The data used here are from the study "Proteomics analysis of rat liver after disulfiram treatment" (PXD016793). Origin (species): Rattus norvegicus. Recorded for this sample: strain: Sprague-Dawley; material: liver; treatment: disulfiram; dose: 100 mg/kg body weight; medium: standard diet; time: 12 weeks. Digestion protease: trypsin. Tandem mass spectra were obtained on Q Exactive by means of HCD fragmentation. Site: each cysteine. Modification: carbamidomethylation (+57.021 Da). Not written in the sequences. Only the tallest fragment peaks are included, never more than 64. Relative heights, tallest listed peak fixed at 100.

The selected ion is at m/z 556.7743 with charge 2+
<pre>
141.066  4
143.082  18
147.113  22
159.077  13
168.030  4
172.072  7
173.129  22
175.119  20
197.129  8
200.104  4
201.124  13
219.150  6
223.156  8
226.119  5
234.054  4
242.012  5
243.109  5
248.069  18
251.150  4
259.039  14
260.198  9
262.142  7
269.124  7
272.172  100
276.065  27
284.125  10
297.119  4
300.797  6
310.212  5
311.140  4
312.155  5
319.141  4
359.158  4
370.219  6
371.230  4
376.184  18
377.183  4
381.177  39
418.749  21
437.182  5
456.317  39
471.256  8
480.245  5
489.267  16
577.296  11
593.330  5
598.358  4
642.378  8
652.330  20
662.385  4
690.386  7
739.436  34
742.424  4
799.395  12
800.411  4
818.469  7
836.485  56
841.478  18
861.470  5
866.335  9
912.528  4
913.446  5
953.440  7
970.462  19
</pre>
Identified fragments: 147.11 [y1] | 262.14 [y2] | 376.18 [y3] | 489.27 [y4] | 652.33 [y5] | 799.40 [y6] | 913.45 [y7] | 970.46 [y8] | 143.08 [b2] | 200.10 [b3] | 359.16 [y3-NH3] | 471.26 [y4-H2O] | 953.44 [y8-NH3] | 297.12 [b4-NH3] | 243.11 [int AGN] | 319.14 [int GNF]
Possible sequences:
1. AAGNFYINDK (99%)
PTMs: none | Calculated mass: 1111.5298 Da | Mass error: +3.8 ppm | Share of listed intensity explained: 22% | Cleavages seen: 8 of 9 | Precursor neutral mass: 1111.534 Da | Peptide ends: one end was not made by the enzyme